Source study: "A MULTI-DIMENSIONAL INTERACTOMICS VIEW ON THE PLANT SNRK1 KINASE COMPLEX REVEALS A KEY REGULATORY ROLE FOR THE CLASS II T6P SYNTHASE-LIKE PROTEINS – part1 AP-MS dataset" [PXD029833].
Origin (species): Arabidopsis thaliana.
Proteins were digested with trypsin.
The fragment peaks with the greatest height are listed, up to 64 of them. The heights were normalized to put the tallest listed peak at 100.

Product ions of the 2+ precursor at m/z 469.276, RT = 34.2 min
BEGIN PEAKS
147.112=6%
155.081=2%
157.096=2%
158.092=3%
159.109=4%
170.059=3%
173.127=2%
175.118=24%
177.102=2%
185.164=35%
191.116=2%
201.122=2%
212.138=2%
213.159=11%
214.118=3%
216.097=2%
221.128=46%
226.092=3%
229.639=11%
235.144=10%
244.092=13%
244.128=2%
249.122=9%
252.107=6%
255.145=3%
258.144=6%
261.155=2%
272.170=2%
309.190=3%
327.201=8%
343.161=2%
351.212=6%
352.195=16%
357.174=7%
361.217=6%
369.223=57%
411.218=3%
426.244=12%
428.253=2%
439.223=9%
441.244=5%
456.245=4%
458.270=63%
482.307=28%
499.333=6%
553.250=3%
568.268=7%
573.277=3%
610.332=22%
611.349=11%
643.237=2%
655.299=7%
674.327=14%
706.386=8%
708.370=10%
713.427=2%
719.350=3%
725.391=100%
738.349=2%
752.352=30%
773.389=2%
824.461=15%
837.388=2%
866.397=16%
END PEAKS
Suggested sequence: IVNEIPPR - confident, 99%
PTMs: none
Matched intensity: 51%
Backbone bonds with an ion: 7 of 7
Observed mass: 936.537 Da
Annotated peaks:
BEGIN PEAKS
147.112=6% [none]
155.081=2% [none]
157.096=2% [none]
158.092=3% [y1-NH3]
159.109=4% [none]
170.059=3% [none]
173.127=2% [none]
175.118=24% [y1]
177.102=2% [none]
185.164=35% [a2]
191.116=2% [none]
201.122=2% [none]
212.138=2% [none]
213.159=11% [b2]
214.118=3% [int. VN]
216.097=2% [int. NE-CO]
221.128=46% [none]
226.092=3% [none]
229.639=11% [none]
235.144=10% [none]
244.092=13% [int. NE]
244.128=2% [none]
249.122=9% [none]
252.107=6% [none]
255.145=3% [y2-NH3]
258.144=6% [none]
261.155=2% [none]
272.170=2% [y2]
309.190=3% [b3-H2O]
327.201=8% [b3]
343.161=2% [int. VNE]
351.212=6% [y3-H2O]
352.195=16% [y3-NH3]
357.174=7% [int. NEI]
361.217=6% [none]
369.223=57% [y3]
411.218=3% [none]
426.244=12% [none]
428.253=2% [none]
439.223=9% [none]
441.244=5% [none]
456.245=4% [b4]
458.270=63% [none]
482.307=28% [y4]
499.333=6% [none]
553.250=3% [none]
568.268=7% [none]
573.277=3% [none]
610.332=22% [none]
611.349=11% [y5]
643.237=2% [none]
655.299=7% [none]
674.327=14% [none]
706.386=8% [none]
708.370=10% [y6-NH3]
713.427=2% [none]
719.350=3% [none]
725.391=100% [y6]
738.349=2% [none]
752.352=30% [none]
773.389=2% [none]
824.461=15% [y7]
837.388=2% [none]
866.397=16% [none]
END PEAKS